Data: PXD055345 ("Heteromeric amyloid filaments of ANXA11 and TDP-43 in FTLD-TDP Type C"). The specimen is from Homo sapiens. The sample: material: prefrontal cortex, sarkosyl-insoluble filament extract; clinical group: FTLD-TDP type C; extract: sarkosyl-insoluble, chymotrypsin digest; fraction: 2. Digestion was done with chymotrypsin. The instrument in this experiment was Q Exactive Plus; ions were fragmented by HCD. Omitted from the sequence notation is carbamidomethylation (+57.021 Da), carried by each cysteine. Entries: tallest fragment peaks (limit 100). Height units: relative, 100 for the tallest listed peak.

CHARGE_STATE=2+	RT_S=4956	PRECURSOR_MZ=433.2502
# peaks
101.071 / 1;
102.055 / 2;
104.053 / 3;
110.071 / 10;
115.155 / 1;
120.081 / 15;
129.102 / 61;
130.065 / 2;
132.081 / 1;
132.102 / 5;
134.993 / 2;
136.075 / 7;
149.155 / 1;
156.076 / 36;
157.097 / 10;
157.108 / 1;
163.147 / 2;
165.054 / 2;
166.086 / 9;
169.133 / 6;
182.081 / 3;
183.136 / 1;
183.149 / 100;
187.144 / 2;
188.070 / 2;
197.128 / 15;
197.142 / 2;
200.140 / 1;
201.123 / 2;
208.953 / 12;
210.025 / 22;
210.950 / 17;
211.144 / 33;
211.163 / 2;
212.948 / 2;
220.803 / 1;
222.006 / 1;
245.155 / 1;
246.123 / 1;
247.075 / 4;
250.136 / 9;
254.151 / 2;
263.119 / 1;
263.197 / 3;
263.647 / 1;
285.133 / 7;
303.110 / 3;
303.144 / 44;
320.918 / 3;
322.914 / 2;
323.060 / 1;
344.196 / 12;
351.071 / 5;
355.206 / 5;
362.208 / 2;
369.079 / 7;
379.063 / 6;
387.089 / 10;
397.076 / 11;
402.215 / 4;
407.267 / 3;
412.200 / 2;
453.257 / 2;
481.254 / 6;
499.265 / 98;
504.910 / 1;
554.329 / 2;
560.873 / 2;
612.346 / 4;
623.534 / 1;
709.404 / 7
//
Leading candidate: GVPIPVFH (near certain)
Modifications: none; Formula: C43H64N10O9; Calculated monoisotopic mass: 864.4858 Da; Error: +0.1 ppm; Intensity explained: 73%; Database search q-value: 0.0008; Species: Homo sapiens; Observed mass: 864.486 Da; Specificity: one end was not made by the enzyme; Stretches of unproven order: G1-V2
Peak identities:
- immonium H, 110.07
- immonium F, 120.08
- a2, 129.10
- y1, 156.08
- b2, 157.10
- internal VP-CO, 169.13
- internal PI-CO, 183.15
- internal VP, 197.13
- internal PI, 211.14
- y4²⁺, 250.14
- b3, 254.15
- y2-H2O, 285.13
- y2, 303.14
- internal PVF, 344.20
- y6²⁺, 355.21
- y3, 402.22
- internal VPIP, 407.27
- y4-H2O, 481.25
- y4, 499.27
- internal PIPVF, 554.33
- y5, 612.35
- y6, 709.40